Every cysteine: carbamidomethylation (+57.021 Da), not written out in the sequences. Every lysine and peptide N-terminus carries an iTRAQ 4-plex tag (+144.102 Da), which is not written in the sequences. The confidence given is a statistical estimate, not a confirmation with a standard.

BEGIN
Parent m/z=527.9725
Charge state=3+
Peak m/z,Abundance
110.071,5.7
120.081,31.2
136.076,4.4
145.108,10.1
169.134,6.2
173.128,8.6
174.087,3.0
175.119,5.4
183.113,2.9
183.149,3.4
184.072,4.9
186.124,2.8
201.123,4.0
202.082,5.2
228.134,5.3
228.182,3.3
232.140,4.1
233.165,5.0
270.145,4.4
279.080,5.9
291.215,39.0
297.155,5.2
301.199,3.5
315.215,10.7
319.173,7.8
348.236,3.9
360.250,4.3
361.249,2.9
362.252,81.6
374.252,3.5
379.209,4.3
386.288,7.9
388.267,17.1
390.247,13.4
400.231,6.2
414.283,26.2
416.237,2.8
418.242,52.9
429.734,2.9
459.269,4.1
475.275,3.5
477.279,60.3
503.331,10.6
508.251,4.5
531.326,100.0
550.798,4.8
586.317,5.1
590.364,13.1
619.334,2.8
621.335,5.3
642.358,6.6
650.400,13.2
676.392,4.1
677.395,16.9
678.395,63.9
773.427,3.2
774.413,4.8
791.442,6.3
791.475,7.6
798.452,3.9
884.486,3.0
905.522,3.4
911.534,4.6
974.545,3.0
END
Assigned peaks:
y1 291.215
y2 362.252
y3 477.279
y4 590.364
y5 677.395
y6 791.442
b1 232.140
b2 319.173
b3 418.242
b4 531.326
b5 678.395
b6 791.475
b7 905.522
y3-H2O 459.269
y6-H2O 773.427
y6-NH3 774.413
b3-H2O 400.231
b8-H2O 974.545
a3 390.247
a4 503.331
a5 650.400
SL-CO internal 173.128
NS-CO internal 174.087
SL-H2O internal 183.113
NS-H2O internal 184.072
SL internal 201.123
NS internal 202.082
LN internal 228.134
immonium F 120.081
cleaved tag 145.108
Best hit: SSVLFLNSLDAK - 99%
Formula: C66[13C]6H120N16[15N]2O21 | Theoretical neutral mass: 1580.9017 Da | Intensity explained: 76% | Bond coverage: 11 of 11 | Protein match: DnaJ homolog subfamily C member 10 (Dnajc10, Q9DC23) | Organism: Mus musculus | Residues whose order the peaks leave open: none

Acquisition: The sample material stems from Mus musculus. Experimental condition: material: sperm; itraq mix: Cmtm4 knockout and wild type. Digestion enzyme: trypsin. For these measurements the instrument was Q Exactive.